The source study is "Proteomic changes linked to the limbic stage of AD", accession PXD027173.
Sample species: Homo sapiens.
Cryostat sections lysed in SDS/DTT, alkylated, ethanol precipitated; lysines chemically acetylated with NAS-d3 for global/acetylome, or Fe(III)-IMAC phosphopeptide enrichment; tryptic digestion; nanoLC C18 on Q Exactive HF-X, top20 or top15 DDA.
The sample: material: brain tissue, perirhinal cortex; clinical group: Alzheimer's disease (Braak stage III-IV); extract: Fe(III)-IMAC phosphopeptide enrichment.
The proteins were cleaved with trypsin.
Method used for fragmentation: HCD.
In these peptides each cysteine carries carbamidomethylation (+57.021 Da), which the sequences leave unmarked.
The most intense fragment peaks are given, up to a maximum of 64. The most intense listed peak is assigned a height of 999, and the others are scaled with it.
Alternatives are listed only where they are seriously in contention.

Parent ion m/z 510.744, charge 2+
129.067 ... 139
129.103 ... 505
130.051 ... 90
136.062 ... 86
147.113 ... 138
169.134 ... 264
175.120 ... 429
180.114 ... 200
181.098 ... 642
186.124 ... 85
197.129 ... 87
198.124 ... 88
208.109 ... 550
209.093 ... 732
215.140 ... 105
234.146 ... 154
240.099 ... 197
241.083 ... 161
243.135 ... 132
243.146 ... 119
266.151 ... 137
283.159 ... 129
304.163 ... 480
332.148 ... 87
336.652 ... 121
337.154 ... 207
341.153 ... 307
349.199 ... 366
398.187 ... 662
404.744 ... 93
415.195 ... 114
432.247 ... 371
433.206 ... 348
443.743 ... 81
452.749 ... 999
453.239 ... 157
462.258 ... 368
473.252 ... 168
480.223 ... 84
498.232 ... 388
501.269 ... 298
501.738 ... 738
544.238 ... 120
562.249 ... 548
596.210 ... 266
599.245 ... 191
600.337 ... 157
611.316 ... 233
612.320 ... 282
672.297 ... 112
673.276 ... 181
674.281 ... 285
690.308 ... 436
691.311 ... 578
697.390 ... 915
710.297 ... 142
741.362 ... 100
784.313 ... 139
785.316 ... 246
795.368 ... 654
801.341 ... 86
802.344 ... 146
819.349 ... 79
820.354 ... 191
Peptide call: QPPVS[Phospho]PTSK
Estimated confidence: secure
PTMs: phosphorylation on S5
Formula: C41H70N11O17P
Share of listed intensity explained: 37%
Bonds covered: 5 of 8
Protein match: Ankyrin-2 (ANK2, Q01484)
Location: 1972-1980
Taxon: Homo sapiens
Observed mass: 1019.473 Da
Stretches of unproven order: Q1-P2, P3-V4, P6-T7
Ion assignments:
y1 +K: 147.113
y2 +S: 234.146
y4 +PT: 432.247
y5 +S[Phospho]: 599.245
y7 +PV: 795.368
y7^2: 398.187
y1-H2O: 129.103
y5-H3PO4: 501.269
y6-H3PO4: 600.337
y7-H3PO4: 697.390
y7-H3PO4^2: 349.199
b2-H2O: 208.109
b2-NH3: 209.093
a2: 198.124
parent-H2O^2: 501.738